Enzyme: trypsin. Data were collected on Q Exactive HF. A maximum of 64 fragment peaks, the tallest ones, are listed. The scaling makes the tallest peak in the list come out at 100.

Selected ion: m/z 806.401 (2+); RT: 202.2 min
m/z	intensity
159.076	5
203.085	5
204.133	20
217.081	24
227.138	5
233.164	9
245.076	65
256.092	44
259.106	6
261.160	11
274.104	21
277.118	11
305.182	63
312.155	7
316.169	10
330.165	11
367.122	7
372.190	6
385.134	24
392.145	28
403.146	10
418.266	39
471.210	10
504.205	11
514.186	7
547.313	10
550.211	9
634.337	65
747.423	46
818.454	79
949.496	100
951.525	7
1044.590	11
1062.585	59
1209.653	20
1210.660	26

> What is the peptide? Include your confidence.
{"GTDEFLMALSELTGK": "very strong, 99%"}

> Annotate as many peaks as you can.
* 949.496 = y9
* 818.454 = y8
* 634.337 = y6
* 245.076 = internal DE
* 305.182 = y3
* 1062.585 = y10
* 747.423 = y7
* 256.092 = b3-H2O
* 418.266 = y4
* 392.145 = internal DEF
* 1210.660 = y11 M+1
* 217.081 = internal TD
* 385.134 = b4-H2O
* 274.104 = b3
* 1209.653 = y11
* 204.133 = y2
* 330.165 = internal LSE
* 261.160 = internal FL
* 277.118 = internal EF
* 1044.590 = y10-H2O
* 403.146 = b4
* 316.169 = internal LMA
* 547.313 = y5
* 550.211 = b5
* 233.164 = internal FL-CO
* 312.155 = internal LSE-H2O
* 259.106 = internal EF-H2O
* 203.085 = internal MA
* 159.076 = b2

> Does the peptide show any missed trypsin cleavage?
No, none.

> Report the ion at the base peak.
The peak at m/z 949.496 is assigned to y9, which represents the last 9 residues (MALSELTGK), charge 1+.